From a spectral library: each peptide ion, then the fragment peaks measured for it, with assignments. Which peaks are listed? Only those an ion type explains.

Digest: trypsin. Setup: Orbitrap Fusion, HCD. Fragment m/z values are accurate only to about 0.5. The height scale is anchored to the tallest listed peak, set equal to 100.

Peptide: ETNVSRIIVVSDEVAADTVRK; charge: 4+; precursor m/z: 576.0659
  (203.2,27) "a2"
  (213.2,25) "b2-18"
  (327.2,30) "b3-18"
  (380.9,30) "y7(2+)"
  (426.3,25) "b4-18"
  (494.8,21) "y9(2+)"
  (595.7,47) "y11(2+)"
  (620.3,69) "y17(3+)"
  (645.3,50) "y12(2+)"
  (669.3,42) "b6-18"
  (689.4,57) "y6"
  (760.4,100) "y7"
  (761.4,38) "y7 isotope"
  (782.4,56) "b7-18"
  (783.4,27) "b7-18 isotope"
  (808.3,20) "y15(2+)"
  (859.5,28) "y8"
  (860.4,12) "y8 isotope"
  (895.4,34) "b8-18"
  (913.4,9) "b8"
  (994.5,21) "b9-18"
  (1012.5,6) "b9"
  (1013.4,4) "b9 isotope"
  (1103.5,12) "y10"
  (1104.5,5) "y10 isotope"
  (1190.6,25) "y11"
  (1191.5,16) "y11 isotope"
  (1289.7,5) "y12"
ID confidence: 99%

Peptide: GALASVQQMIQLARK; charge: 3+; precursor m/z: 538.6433
  (129.0,59) "b2"
  (242.1,40) "b3"
  (374.3,16) "y3"
  (487.2,20) "y4"
  (494.1,15) "y8(2+)"
  (608.3,17) "y10(2+)"
  (615.4,31) "y5"
  (651.4,66) "y11(2+)"
  (687.0,100) "y12(2+)"
  (728.5,29) "y6"
  (743.5,32) "y13(2+)"
  (859.6,33) "y7"
  (860.4,10) "y7 isotope"
  (987.4,20) "y8"
  (1115.5,17) "y9"
  (1116.6,3) "y9 isotope"
ID confidence: 99%

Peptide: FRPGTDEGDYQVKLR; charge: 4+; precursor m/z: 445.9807
  (120.3,43) "imm(F)"
  (136.2,79) "imm(Y)"
  (175.2,55) "y1"
  (287.2,100) "b2-17"
  (304.3,58) "b2"
  (403.8,46) "y6(2+)"
  (416.3,63) "y3"
  (489.6,45) "y8(2+)"
  (515.4,71) "y4"
  (516.3,25) "y4 isotope"
  (541.2,15) "b5-18"
  (545.4,45) "y14(3+) or y9-18(2+)"
  (554.4,19) "y9(2+)"
  (559.3,18) "b5"
  (626.3,18) "y5-17"
  (643.4,42) "y5"
  (674.2,39) "b6"
  (804.4,3) "b14(2+)"
  (806.4,20) "y6"
  (807.4,8) "y6 isotope"
  (921.5,6) "y7"
  (922.3,3) "y7 isotope"
  (957.3,2) "b9-18"
  (978.5,10) "y8"
  (979.5,4) "y8 isotope"
  (1107.5,1) "y9"
  (1222.6,1) "y10"
ID confidence: 99%

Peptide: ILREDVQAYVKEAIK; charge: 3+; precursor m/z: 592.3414
  (129.1,91) "y1-18"
  (136.0,97) "imm(Y)"
  (147.1,77) "y1"
  (199.1,22) "a2"
  (227.1,17) "b2"
  (314.2,30) "b5(2+) or y3-17"
  (331.2,19) "y3"
  (344.2,22) "y6(2+)"
  (425.7,28) "y7(2+)"
  (427.9,56) "b7(2+)"
  (442.2,33) "y4-18"
  (460.2,21) "y4"
  (461.3,28) "y8(2+)"
  (463.3,39) "b8(2+)"
  (588.3,65) "y5"
  (589.4,18) "y5 isotope"
  (627.3,97) "b5"
  (628.2,28) "b5 isotope"
  (687.3,70) "y6"
  (688.4,22) "y6 isotope"
  (723.0,30) "b12(2+)"
  (726.4,100) "b6"
  (727.4,25) "b6 isotope"
  (758.5,37) "b13(2+)"
  (775.2,23) "y13(2+)"
  (850.5,68) "y7"
  (851.5,21) "y7 isotope"
  (854.4,49) "b7"
  (855.3,19) "b7 isotope"
  (921.5,72) "y8"
  (922.5,28) "y8 isotope"
  (925.5,85) "b8"
  (926.4,26) "b8 isotope"
  (1032.5,10) "y9-17"
  (1049.6,6) "y9"
  (1088.5,46) "b9"
  (1089.5,15) "b9 isotope"
  (1170.6,8) "b10-17"
  (1187.6,39) "b10"
  (1188.6,24) "b10 isotope"
ID confidence: 99%

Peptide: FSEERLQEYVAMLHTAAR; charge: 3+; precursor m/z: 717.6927
  (136.1,100) "imm(Y)"
  (175.1,44) "y1"
  (246.1,40) "y2"
  (317.2,25) "y3"
  (400.3,25) "y7(2+)"
  (418.3,33) "y4"
  (435.8,27) "y8(2+)"
  (555.3,79) "y5"
  (556.3,27) "y5 isotope"
  (631.4,41) "y11(2+)"
  (649.4,41) "b5"
  (668.3,49) "y6"
  (695.5,37) "y12(2+)"
  (799.3,51) "y7"
  (870.4,68) "y8"
  (871.4,35) "y8 isotope"
  (890.4,34) "b7"
  (1019.4,54) "b8"
  (1182.4,30) "b9"
ID confidence: 99%

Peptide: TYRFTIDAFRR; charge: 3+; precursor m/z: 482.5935
  (136.0,6) "imm(Y)"
  (175.1,22) "y1"
  (237.1,14) "a2"
  (239.8,3) "y3(2+)"
  (275.2,100) "y4(2+)"
  (314.2,5) "y2-17"
  (389.3,3) "y6(2+)"
  (393.2,6) "a3"
  (461.3,8) "y3-17"
  (476.7,11) "precursor-18(3+)"
  (513.4,12) "y8(2+)"
  (532.3,5) "y4-17"
  (582.7,10) "y9-18(2+) or y9-17(2+)"
  (647.3,10) "y5-17"
  (664.4,10) "y5"
  (669.3,10) "b5"
  (897.4,28) "b7"
  (898.4,12) "b7 isotope"
  (968.5,1) "b8"
  (1115.5,1) "b9"
ID confidence: 99%